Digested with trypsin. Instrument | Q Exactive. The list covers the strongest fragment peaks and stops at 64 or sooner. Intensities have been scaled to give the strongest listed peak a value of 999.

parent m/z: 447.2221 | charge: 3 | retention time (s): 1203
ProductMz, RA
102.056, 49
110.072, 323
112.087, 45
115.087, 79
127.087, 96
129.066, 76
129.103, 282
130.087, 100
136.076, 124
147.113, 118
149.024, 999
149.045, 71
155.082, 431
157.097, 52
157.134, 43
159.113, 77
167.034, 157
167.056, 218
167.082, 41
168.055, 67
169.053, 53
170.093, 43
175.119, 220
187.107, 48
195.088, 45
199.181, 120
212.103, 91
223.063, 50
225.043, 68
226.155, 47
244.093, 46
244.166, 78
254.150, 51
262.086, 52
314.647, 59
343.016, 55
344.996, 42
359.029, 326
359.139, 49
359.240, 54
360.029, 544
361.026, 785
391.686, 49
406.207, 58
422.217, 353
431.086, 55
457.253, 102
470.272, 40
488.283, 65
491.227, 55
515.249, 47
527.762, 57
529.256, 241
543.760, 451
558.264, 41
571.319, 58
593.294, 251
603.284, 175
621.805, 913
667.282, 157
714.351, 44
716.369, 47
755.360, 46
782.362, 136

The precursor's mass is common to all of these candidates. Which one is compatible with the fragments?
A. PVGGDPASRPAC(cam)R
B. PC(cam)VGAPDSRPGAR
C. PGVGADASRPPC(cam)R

Choose C, PGVGADASRPPC(cam)R. The b and y ion matches total 5 for A, 2 for B and 10 for C.

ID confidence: 0.99
Assigned peaks:
mz,ion
112.087,imm. R-NH3
127.087,a2
155.082,b2
175.119,y1
226.155,a3
244.093,int GAD
254.150,b3
406.207,b9++
422.217,y7++
515.249,y9++
529.256,y4
543.760,y10++
593.294,y11++
621.805,y12++
755.360,y6-NH3